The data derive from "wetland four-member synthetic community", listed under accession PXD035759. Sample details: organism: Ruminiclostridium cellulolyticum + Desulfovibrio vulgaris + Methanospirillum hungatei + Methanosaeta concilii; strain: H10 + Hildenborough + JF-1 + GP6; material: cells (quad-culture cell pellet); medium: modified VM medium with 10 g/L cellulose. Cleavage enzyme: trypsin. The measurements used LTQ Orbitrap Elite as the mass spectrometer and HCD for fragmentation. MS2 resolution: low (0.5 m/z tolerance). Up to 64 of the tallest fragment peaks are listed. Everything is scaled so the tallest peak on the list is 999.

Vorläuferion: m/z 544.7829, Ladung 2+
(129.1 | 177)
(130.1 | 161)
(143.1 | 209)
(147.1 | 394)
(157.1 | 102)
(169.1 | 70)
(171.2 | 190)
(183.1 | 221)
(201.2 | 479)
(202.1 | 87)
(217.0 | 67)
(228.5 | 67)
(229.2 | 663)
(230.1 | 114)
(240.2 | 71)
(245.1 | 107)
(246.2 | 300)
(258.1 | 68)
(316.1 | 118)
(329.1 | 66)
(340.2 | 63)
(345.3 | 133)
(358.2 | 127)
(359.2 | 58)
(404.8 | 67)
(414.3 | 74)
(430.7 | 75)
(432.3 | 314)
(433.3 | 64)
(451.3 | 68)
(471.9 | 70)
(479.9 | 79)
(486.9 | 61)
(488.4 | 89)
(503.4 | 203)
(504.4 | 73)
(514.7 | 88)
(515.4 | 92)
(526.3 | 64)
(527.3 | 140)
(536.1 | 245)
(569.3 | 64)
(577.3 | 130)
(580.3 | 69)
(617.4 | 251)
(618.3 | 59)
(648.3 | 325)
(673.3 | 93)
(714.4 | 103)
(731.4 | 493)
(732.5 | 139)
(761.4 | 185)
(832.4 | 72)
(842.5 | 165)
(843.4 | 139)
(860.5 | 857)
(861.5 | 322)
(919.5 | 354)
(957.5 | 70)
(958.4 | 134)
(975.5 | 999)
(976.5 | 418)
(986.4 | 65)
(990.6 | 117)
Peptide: LDENNASVVK, high
Calculated monoisotopic mass: 1087.5510 Da | Intensity explained: 65% | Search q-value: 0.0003 | From protein: Endonuclease MutS2 (mutS2, B8I1Z8) | Location: 110-119 | Order not shown by the fragments: none
Fragment annotation: 975.5 (y9) | 860.5 (y8) | 229.2 (b2) | 731.4 (y7) | 201.2 (a2) | 976.5 (y9+i) | 147.1 (y1) | 861.5 (y8+i) | 432.3 (y4) | 246.2 (y2) | 617.4 (y6) | 536.1 (precursor-H2O^2) | 503.4 (y5) | 129.1 (y1-H2O) | 842.5 (y8-H2O) | 732.5 (y7+i) | 958.4 (y9-NH3) | 345.3 (y3) | 358.2 (b3) | 714.4 (y7-NH3) | 488.4 (y9^2) | 430.7 (y8^2) | 414.3 (y4-H2O) | 504.4 (y5+i) | 957.5 (y9-H2O) | 569.3 (b5-NH3) | 433.3 (y4+i) | 340.2 (b3-H2O) | 618.3 (y6+i)